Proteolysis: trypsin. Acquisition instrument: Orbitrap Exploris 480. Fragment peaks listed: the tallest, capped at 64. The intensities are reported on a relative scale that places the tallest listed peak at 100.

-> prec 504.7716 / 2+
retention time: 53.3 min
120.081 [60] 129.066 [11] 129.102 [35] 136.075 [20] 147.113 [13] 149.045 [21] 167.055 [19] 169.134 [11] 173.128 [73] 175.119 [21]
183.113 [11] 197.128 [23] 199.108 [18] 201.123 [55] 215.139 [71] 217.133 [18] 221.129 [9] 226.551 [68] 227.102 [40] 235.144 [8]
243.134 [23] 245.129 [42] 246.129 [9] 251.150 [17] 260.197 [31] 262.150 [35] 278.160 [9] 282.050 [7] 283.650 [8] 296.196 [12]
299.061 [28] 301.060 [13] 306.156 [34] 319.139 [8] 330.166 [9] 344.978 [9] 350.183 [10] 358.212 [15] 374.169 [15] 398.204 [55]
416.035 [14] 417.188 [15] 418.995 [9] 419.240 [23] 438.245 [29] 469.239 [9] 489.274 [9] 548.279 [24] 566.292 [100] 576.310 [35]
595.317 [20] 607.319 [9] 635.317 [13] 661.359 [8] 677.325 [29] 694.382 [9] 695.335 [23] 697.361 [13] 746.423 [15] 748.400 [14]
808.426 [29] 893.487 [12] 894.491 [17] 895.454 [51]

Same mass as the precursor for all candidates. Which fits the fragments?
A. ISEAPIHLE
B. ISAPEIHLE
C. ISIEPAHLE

Which one? C, ISIEPAHLE.

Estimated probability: 99%
Fragment matches: 566.292 (y5), 173.128 (a2), 201.123 (b2), 398.204 (y3), 895.454 (y8), 306.156 (int PAH), 677.325 (y6-H2O), 808.426 (y7), 548.279 (y5-H2O), 243.134 (y2-H2O), 695.335 (y6), 419.240 (int PAHL), 748.400 (b7), 296.196 (b3-H2O), 183.113 (b2-H2O), 469.239 (y4), 330.166 (int SIE), 283.650 (y5^2)